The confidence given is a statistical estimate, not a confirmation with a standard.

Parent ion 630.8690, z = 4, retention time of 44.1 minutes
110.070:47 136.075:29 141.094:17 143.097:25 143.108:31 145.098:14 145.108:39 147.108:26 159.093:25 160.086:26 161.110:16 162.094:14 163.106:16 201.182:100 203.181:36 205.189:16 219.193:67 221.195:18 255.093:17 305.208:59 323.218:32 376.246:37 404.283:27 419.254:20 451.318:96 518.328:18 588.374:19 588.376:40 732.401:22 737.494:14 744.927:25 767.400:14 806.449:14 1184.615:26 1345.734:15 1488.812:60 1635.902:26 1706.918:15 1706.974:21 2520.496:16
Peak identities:
- 451.318: y1
- 588.376: y2
- 404.283: b1
- 1488.812: b11
- 744.927: b11^2
- 1635.902: b12
- 1706.918: b13
- 110.070: immonium H
Best candidate: [iTRAQ8plex]-VTSIADRLNVDFALIHK[iTRAQ8plex]
Match probability: 90%
Modifications: an iTRAQ 8-plex tag on the N-terminus and an iTRAQ 8-plex tag on K17 | Chemical formula: C100[13C]14H190N30[15N]2O31 | Explained intensity: 28% | Cleavages seen: 6 of 16 | Order not shown by the fragments: T2-D11

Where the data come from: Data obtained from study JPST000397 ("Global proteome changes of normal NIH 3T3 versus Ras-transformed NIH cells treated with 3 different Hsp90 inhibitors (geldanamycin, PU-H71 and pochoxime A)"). The sample was sourced from Mus musculus. Conditions of this sample: material: cultured fibroblast cells; time: 24 h treatment; medium: DMEM with 10% fetal bovine serum; mixed in run: normal NIH-3T3 and Ras-transformed NIH-3T3 cells treated with vehicle (DMSO), geldanamycin, PU-H71 or pochoxime A. Digestion of the proteins employed trypsin. Mass spectrometer: TripleTOF 5600.